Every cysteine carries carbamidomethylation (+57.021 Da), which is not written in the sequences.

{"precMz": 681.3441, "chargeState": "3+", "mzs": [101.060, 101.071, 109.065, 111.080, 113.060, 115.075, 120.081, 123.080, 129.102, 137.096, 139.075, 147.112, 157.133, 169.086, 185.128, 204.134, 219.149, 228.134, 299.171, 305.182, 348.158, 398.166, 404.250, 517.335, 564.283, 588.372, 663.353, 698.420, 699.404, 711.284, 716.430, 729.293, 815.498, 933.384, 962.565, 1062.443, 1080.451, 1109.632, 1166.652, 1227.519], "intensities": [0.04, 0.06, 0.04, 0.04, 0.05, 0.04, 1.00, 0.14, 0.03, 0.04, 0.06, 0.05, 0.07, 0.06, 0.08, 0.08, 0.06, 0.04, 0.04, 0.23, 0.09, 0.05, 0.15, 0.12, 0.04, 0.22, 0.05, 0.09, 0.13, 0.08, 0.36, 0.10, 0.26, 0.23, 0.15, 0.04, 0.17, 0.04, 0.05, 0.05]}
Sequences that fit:
1. LAMFSMFGFFFQAIVTGK	90%
PTMs: none
Monoisotopic mass: 2041.0205 Da
Precursor mass error: -4.9 ppm
Bonds covered: 8 of 17
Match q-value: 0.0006
Precursor neutral mass: 2041.010 Da
Residues the ladder does not order: L1-A2, M3-F11
Assignments: immonium F (120.08), y(7) (716.43), y(3) (305.18), y(6) (588.37), y(4) (404.25), y(7)-NH3 (699.40), y(5) (517.34), y(7)-H2O (698.42), y(2) (204.13), b(2) (185.13), a(2) (157.13), immonium Q (101.07), y(1) (147.11), y(1)-H2O (129.10)

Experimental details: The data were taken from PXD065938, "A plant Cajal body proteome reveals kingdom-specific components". The analysed material came from Nicotiana benthamiana. Sample conditions: material: leaf nuclear fractions and isolated Cajal bodies; extract: fluorescence-activated sorted nuclei and particles, crosslink reversed; method: label-free, Orbitrap Exploris 480, top20 HCD; pooled peak list. Peptides were generated by digestion with trypsin. These are deconvoluted peaks, so an ion of higher charge, the precursor included, can appear at its 1+ m/z.